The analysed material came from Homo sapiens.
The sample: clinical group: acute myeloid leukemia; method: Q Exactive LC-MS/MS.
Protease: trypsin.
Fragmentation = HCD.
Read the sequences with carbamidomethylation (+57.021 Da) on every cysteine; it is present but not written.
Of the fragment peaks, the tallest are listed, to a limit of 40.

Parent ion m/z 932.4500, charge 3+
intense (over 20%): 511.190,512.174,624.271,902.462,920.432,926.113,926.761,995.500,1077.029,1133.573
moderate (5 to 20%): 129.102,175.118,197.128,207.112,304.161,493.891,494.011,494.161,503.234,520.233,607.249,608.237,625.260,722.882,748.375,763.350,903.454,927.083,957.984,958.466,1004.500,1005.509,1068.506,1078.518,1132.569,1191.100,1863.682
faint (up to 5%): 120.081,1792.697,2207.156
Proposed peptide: EGGGNNLYGEEMVQALKQLKDSEER at M+1 (prob. 0.90)
Elemental formula: C116H188N34O44S; Protein match: Glutathione synthetase (GSS, P48637); Protein positions: 368-392; Taxon: Homo sapiens; Neutral mass: 2794.328 Da (M+1 peak)
Peak identities: [(175.12, "y1"), (304.16, "y2"), (511.19, "b6-18"), (512.17, "b6-17"), (520.23, "y4"), (624.27, "b7-18"), (625.26, "b7-17"), (722.88, "y12^2"), (763.35, "y6"), (902.46, "y15^2"), (926.11, "prec-18^3"), (957.98, "y16-18^2"), (958.47, "y16-17^2"), (995.50, "y17^2"), (1004.50, "y8"), (1005.51, "y8 iso1"), (1068.51, "y18-17^2"), (1077.03, "y18^2"), (1133.57, "y19^2")]